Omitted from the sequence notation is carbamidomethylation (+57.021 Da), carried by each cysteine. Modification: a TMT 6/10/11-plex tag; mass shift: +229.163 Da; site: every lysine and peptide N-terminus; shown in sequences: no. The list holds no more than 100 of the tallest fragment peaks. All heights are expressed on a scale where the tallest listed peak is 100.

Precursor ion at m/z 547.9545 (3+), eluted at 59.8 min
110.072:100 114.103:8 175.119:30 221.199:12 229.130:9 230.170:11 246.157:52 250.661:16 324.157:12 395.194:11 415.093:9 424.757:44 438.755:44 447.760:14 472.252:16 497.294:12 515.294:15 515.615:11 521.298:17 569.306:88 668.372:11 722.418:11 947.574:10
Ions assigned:
ion	m/z
imm(H)	110.07
y1+	175.12
y2-NH3+	229.13
whole tag	230.17
y2+	246.16
b2++	250.66
internal PPE	324.16
internal PPEA	395.19
b6-H3PO4++	438.76
y4+	472.25
prec-H3PO4+++	515.29
y5+	569.31
y6+	668.37
Possible peptides:
  NRAS[Phospho]VHVPPEAR	99%
Mods: phosphorylation on S4 | Matched intensity: 74% | Bond coverage: 6 of 11 | Protein match: Fibroblast growth factor receptor substrate 2 (Frs2, Q8C180) | Measured neutral mass: 1640.842 Da

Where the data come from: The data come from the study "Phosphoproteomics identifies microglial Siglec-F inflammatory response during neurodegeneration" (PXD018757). Species sampled: Mus musculus. Recorded for this sample: method: TMT labelled, phosphopeptide enrichment, LC-MS/MS. The proteins were cleaved with trypsin. Tandem mass spectra were obtained by HCD.